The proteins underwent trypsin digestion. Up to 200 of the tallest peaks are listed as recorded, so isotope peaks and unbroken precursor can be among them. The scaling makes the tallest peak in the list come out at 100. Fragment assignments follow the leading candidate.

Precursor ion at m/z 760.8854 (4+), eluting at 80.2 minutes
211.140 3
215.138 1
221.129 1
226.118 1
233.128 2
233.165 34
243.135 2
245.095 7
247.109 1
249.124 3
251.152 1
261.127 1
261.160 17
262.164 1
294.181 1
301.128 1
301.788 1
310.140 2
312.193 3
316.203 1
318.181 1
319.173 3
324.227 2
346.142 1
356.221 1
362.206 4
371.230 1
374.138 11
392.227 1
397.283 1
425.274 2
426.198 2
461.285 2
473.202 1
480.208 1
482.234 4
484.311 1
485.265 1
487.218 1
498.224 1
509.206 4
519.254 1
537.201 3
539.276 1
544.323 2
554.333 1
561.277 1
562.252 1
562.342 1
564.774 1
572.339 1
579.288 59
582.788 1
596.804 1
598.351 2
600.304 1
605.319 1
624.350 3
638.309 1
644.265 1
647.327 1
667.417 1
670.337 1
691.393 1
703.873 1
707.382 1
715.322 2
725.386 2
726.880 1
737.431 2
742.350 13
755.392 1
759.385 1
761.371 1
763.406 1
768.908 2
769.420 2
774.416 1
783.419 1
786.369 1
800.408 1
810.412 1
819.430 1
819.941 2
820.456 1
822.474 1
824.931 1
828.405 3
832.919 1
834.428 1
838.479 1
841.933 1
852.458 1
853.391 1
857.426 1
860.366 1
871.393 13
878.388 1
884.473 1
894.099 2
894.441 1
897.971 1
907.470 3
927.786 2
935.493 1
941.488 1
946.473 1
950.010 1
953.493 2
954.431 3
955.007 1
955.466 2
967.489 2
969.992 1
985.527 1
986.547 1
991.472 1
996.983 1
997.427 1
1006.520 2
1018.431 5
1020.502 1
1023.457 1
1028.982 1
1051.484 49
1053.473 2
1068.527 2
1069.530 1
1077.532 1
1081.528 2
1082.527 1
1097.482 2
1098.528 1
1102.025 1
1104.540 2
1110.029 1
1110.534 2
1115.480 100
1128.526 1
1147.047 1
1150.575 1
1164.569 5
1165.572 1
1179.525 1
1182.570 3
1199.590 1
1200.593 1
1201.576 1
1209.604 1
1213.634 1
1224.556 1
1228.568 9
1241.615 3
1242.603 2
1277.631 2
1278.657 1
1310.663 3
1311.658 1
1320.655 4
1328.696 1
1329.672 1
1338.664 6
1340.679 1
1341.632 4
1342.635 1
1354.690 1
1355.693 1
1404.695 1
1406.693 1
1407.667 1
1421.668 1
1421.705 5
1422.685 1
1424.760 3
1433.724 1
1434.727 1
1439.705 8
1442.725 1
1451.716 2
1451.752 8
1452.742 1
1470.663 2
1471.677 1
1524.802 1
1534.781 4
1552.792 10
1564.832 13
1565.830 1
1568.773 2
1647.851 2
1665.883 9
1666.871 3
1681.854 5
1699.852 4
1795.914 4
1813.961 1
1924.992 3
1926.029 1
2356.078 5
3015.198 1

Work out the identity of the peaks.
[(319.173, "y3"), (482.234, "y4"), (579.288, "y5"), (742.350, "y6"), (871.393, "y7"), (1018.431, "y8"), (1115.480, "y9"), (1228.568, "y10"), (1341.632, "y11"), (1110.029, "y18^2"), (2356.078, "y19"), (261.160, "b2"), (362.206, "b3"), (572.339, "b5"), (822.474, "b7"), (1328.696, "b11"), (1442.725, "b12"), (1699.852, "b14"), (1926.029, "b16"), (1433.724, "b24^2"), (561.277, "y5-H2O"), (562.252, "y5-NH3"), (853.391, "y7-H2O"), (954.431, "y8-CH4SO"), (1051.484, "y9-CH4SO"), (1097.482, "y9-H2O"), (1164.569, "y10-CH4SO"), (1406.693, "y12-CH4SO"), (1534.781, "y13-CH4SO"), (554.333, "b5-H2O"), (667.417, "b6-H2O"), (1310.663, "b11-H2O"), (1552.792, "b13-H2O"), (1681.854, "b14-H2O"), (841.933, "b14-NH3^2"), (1795.914, "b15-NH3"), (897.971, "b15-H2O^2"), (955.007, "b16-NH3^2"), (233.165, "a2"), (215.138, "int. EI-CO"), (221.129, "int. FT-CO"), (243.135, "int. EI"), (245.095, "int. PM(+15.99)"), (249.124, "int. FT"), (251.152, "int. LH"), (294.181, "int. TPL-H2O"), (301.128, "int. HY"), (312.193, "int. TPL"), (324.227, "int. PLL"), (371.230, "int. KEI"), (374.138, "int. PM(+15.99)E"), (425.274, "int. TPLL"), (461.285, "int. PLLH"), (473.202, "int. DDNK"), (484.311, "int. KEII"), (487.218, "int. DNKE"), (537.201, "int. PM(+15.99)EY"), (624.350, "int. PLLHY"), (737.431, "int. PLLHYL"), (262.164, "b2 isotope"), (1165.572, "y10-CH4SO isotope"), (1311.658, "b11-H2O isotope"), (1342.635, "y11 isotope")]

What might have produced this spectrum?
1. IFTPLLHYLDDNKEIIPM(+15.99)EYPYGSR (confidence 0.99)

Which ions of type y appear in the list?
y3, y4, y5, y6, y7, y8, y9, y10, y11, y18 and y19.